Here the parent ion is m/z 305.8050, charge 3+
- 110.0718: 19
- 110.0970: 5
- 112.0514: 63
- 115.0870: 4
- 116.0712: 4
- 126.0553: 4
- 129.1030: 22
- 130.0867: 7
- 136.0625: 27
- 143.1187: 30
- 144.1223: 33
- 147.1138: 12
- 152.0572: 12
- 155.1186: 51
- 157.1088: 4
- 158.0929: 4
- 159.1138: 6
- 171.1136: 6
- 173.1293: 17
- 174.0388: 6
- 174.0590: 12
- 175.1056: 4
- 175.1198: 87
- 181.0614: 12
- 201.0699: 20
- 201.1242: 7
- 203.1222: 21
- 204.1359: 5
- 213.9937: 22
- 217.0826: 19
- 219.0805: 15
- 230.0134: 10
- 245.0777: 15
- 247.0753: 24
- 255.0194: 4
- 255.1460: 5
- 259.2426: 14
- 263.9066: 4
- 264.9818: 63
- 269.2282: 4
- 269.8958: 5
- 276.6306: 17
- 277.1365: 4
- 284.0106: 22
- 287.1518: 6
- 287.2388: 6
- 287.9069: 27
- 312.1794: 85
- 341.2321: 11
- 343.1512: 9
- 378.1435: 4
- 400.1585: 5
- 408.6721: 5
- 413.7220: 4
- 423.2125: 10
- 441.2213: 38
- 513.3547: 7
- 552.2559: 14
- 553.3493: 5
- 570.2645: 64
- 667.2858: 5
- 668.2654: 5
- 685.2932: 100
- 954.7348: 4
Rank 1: VMDEEHR
Estimated confidence: very high
Elemental formula: C36H58N12O14S
Theoretical neutral mass: 914.3916 Da
Precursor error: +1.7 ppm
Explained intensity: 49%
Taxon: Homo sapiens
Precursor neutral mass: 914.393 Da
Annotation:
110.0718: H immonium
157.1088: y_1-18
158.0929: y_1-17
175.1198: y_1
203.1222: a_2
217.0826: int. DE-28
219.0805: int. MD-28
245.0777: int. DE
247.0753: int. MD
276.6306: y_4-18^2
312.1794: y_2
343.1512: y_5^2
400.1585: y_6-17^2
408.6721: y_6^2
423.2125: y_3-18
441.2213: y_3
552.2559: y_4-18
570.2645: y_4
667.2858: y_5-18
668.2654: y_5-17
685.2932: y_5

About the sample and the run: Derived from Homo sapiens. The protease here was trypsin. The data were collected using HCD fragmentation.